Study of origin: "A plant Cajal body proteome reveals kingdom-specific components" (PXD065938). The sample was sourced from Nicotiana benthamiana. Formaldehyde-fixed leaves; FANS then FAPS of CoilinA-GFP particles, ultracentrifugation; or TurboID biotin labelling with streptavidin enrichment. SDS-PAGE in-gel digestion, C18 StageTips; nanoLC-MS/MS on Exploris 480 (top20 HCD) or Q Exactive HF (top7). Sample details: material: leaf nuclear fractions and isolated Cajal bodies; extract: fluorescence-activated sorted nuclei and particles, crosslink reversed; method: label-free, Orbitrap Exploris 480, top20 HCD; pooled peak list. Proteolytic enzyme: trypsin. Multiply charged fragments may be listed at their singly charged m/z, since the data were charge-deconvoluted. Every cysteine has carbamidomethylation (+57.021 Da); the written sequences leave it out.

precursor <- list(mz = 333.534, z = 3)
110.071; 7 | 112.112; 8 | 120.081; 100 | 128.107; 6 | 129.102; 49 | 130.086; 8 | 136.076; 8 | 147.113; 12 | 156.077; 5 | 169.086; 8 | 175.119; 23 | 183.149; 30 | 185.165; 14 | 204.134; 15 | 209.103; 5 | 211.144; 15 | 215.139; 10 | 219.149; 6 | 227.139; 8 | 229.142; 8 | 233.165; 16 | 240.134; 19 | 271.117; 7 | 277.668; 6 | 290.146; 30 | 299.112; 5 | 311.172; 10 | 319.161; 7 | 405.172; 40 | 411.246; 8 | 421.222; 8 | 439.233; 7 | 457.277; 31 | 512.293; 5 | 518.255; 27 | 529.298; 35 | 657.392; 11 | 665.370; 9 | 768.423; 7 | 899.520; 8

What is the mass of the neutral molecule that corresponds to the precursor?
Mass (neutral) 997.580 Da, computed as (m/z − 1.00728) × 3.

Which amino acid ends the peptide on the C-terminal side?
Lysine (K).

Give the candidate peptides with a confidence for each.
VLEKPLDGK 0.99

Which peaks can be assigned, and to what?
y1 147.113 | y2 204.134 | y3 319.161 | y5 529.298 | y6 657.392 | y8 899.520 | y1-18 129.102 | y1-17 130.086 | y7-18 768.423 | b4-17^2 227.139 | a2 185.165